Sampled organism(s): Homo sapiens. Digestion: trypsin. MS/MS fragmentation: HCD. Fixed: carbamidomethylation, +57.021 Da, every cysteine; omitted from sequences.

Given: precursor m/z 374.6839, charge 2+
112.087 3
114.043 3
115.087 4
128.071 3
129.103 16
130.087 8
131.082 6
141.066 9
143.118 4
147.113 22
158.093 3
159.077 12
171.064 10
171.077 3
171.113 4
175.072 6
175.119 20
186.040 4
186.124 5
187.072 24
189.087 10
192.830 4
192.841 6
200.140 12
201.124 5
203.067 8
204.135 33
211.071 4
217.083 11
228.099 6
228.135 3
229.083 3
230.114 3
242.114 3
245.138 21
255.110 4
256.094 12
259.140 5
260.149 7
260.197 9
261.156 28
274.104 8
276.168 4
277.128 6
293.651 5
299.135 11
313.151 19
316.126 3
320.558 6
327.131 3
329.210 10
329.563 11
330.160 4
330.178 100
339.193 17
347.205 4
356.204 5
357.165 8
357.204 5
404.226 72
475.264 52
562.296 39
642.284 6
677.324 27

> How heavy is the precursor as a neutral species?
From (m/z − 1.00728) × 2 we get 747.353 Da.

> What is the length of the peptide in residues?
Residues: 8.

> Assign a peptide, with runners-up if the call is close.
AN(+0.98)SAGATR (0.99)

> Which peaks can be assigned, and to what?
* 112.09 = Imm-R-17
* 158.09 = y1-17
* 159.08 = a2
* 175.07 = internal N(+0.98)S-28
* 175.12 = y1
* 187.07 = b2
* 203.07 = internal N(+0.98)S
* 230.11 = internal GAT
* 256.09 = b3-18
* 259.14 = y2-17
* 274.10 = b3
* 276.17 = y2
* 327.13 = b4-18
* 330.16 = y7-18^2+
* 330.18 = y3-17
* 347.21 = y3
* 404.23 = y4
* 475.26 = y5
* 562.30 = y6
* 677.32 = y7

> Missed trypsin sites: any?
There are none.

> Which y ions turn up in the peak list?
y1, y2, y3, y4, y5, y6 and y7.